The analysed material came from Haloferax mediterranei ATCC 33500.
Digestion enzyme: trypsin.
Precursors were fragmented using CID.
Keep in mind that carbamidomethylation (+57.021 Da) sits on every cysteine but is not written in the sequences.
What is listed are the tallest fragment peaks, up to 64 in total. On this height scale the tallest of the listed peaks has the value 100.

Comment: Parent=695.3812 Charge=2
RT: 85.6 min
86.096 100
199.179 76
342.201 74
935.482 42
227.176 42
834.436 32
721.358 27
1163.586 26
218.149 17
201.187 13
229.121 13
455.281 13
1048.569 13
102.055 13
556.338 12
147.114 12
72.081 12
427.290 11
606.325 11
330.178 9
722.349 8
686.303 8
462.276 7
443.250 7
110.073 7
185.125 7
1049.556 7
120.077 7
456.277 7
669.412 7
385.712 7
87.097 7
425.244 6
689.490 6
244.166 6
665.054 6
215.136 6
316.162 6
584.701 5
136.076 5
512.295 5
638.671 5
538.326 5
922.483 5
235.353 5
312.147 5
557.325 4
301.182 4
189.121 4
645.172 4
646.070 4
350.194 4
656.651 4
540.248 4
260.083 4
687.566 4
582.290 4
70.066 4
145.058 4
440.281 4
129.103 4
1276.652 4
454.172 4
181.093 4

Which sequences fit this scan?
1) LLDITLDGSIMAK, probability 0.90

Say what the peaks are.
y1 = 147.114, y2 = 218.149, y4 = 462.276, y6 = 606.325, y7 = 721.358, y8 = 834.436, y9 = 935.482, y10 = 1048.569, y11 = 1163.586, b2 = 227.176, b3 = 342.201, b4 = 455.281, b5 = 556.338, b6 = 669.412, y1-H2O = 129.103, b5-H2O = 538.326, a2 = 199.179, a4 = 427.290, internal-LDIT = 443.250, imm(L/I) = 86.096